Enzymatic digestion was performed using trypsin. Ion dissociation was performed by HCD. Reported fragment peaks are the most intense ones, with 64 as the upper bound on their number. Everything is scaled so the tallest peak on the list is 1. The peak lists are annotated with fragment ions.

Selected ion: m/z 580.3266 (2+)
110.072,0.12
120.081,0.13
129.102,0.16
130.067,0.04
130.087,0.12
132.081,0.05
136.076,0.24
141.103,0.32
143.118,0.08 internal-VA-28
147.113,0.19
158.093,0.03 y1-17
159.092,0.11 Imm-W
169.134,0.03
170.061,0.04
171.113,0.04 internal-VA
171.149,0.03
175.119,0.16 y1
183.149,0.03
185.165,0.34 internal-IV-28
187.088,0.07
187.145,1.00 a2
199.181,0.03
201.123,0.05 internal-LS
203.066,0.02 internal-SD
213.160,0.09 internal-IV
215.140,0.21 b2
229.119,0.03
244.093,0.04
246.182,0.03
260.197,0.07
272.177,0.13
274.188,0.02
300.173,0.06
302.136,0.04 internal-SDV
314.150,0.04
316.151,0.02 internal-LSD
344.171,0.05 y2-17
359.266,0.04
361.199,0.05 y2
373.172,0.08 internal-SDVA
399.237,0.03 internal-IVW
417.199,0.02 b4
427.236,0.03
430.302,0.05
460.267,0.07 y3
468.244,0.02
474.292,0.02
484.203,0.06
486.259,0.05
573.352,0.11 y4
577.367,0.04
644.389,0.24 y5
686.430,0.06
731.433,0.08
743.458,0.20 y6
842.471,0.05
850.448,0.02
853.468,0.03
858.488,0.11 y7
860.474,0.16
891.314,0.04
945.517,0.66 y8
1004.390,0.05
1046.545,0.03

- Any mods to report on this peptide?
  No modifications to list.

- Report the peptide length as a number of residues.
  The peptide has 10 residues.

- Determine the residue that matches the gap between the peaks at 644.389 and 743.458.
  The match is valine (V): gap 99.069, residue mass 99.068.

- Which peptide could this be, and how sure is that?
  TLSDVAIVWR, 99%

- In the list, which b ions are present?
  b2 and b4.

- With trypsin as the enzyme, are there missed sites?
  Zero missed sites.

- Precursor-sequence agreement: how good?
  With a calculated m/z of 580.3271, the error comes to -0.9 ppm.

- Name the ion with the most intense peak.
  You are looking at a2 at m/z 187.145, which corresponds to the first 2 residues (TL), charge 1+, minus CO.